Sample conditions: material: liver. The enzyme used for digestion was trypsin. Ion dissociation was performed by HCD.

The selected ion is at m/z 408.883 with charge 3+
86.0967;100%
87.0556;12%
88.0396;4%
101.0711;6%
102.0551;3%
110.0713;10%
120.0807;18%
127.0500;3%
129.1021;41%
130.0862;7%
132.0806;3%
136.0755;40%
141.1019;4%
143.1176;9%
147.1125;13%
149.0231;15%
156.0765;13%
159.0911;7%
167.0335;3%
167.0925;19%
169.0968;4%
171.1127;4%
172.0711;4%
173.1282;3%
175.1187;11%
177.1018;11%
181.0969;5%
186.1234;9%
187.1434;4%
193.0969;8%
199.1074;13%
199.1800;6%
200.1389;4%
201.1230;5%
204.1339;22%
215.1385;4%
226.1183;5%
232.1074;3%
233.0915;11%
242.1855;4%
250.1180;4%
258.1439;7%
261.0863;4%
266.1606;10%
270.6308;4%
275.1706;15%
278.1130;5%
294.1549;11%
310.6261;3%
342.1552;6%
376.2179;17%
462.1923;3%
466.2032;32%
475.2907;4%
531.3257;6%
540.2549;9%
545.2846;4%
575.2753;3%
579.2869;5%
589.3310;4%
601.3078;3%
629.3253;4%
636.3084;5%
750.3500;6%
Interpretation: [Carbamidomethyl]-HVGDLGNVTAGK - 0.55 / H[Carbamidomethyl]VGDLGNVTAGK - 0.15 / other - 0.30
Marked peaks (top candidate): {"y1": 147.1125, "y2": 204.1339, "y3": 275.1706, "y4": 376.2179, "y5": 475.2907, "y6": 589.3310, "b2": 294.1549, "b4": 466.2032, "b5": 579.2869, "b6": 636.3084, "b7": 750.3500, "y1-18": 129.1021, "y1-17": 130.0862, "y2-18": 186.1234, "y3-17": 258.1439, "y7-17": 629.3253, "a1": 167.0925, "a2": 266.1606, "int(LG-28)": 143.1176, "int(LG)": 171.1127, "int(GN)": 172.0711, "int(VT-28)": 173.1282, "int(VT)": 201.1230, "immonium L/I": 86.0967, "immonium N": 87.0556, "immonium D": 88.0396, "immonium H": 110.0713}